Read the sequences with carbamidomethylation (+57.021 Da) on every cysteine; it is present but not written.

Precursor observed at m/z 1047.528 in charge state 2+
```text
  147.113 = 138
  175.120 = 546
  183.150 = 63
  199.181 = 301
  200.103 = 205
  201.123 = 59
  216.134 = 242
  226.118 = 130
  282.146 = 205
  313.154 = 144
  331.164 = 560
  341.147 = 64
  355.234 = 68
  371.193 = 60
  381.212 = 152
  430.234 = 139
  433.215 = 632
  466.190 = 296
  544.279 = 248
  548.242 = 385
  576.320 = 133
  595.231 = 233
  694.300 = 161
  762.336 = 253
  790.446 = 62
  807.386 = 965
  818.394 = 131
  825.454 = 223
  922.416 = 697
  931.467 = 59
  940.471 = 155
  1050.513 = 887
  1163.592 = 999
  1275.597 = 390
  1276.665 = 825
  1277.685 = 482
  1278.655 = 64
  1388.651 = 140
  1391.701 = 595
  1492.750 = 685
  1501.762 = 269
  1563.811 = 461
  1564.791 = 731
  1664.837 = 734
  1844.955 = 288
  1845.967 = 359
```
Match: SKDVTATDILKDLVEMCR 0.99
Modifications: only the fixed ones | Calculated monoisotopic mass: 2093.0497 Da | Cleavages seen: 15 of 17 | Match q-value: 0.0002 | Observed mass: 2093.041 Da | Order not fixed by the main ion series: S1-K2, M16-C17
Ions assigned:
y9 1163.592
y6 807.386
y8 1050.513
y10 1276.665
y14 1664.837
y7 922.416
y12 1492.750
y11 1391.701
b3 331.164
y1 175.120
y13 1563.811
y3 466.190
b2 216.134
y4 595.231
y5 694.300
b3-H2O 313.154
b4 430.234
b8 818.394
b9 931.467
internal VT 201.123

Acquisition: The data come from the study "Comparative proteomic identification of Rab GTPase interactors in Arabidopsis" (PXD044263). organism=Arabidopsis thaliana. The sample: strain: Col-0; material: roots; treatment: naphthyl acetic acid; dose: 5 µM; time: 3 days after treatment (17 days growth); medium: 0.3x Murashige and Skoog, 1% sucrose, liquid; extract: anti-GFP co-immunoprecipitation of crosslinked microsomes. Proteins were subjected to digestion with trypsin. Spectra from Q Exactive.